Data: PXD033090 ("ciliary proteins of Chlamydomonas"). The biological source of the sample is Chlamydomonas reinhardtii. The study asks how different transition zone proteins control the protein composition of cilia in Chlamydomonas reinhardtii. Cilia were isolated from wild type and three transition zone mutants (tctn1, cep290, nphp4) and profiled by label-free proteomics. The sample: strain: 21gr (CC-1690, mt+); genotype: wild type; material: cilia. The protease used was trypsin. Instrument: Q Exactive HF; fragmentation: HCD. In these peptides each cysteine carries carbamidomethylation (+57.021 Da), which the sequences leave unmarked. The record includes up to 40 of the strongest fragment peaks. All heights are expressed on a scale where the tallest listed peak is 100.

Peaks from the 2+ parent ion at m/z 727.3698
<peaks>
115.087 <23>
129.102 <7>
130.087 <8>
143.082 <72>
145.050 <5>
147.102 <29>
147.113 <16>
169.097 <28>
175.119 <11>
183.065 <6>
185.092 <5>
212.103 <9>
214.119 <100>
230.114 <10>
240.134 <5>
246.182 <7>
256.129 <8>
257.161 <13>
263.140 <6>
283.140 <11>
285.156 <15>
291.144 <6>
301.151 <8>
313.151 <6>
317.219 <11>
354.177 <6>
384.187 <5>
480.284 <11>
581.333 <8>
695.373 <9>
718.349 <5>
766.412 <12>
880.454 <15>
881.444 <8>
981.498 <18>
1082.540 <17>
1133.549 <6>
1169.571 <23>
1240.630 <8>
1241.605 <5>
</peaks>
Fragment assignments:
y1 +K	147.113
y2 +V	246.182
y3 +A	317.219
y4 +Y	480.284
y5 +T	581.333
y6 +N	695.373
y7 +A	766.412
y8 +N	880.454
y9 +T	981.498
y10 +T	1082.540
y11 +S	1169.571
y12 +A	1240.630
b2 +AA	143.082
b3 +A	214.119
b4 +A	285.156
y1-18	129.102
y1-17	130.087
b5-18	354.177
a2	115.087
a4	257.161
int(AAS-18)	212.103
int(AAS)	230.114
int(AAAS)	301.151
Putative peptide: AAAASTTNANTYAVK
Certainty: confident
Competing matches: none found
Modified residues: none; Molecular formula: C61H100N18O23; Calculated mass: 1452.7209 Da; Error: +2.9 ppm; Bonds covered: 13 of 14; Cleavage: one end was not made by the enzyme; Order not fixed by the main ion series: none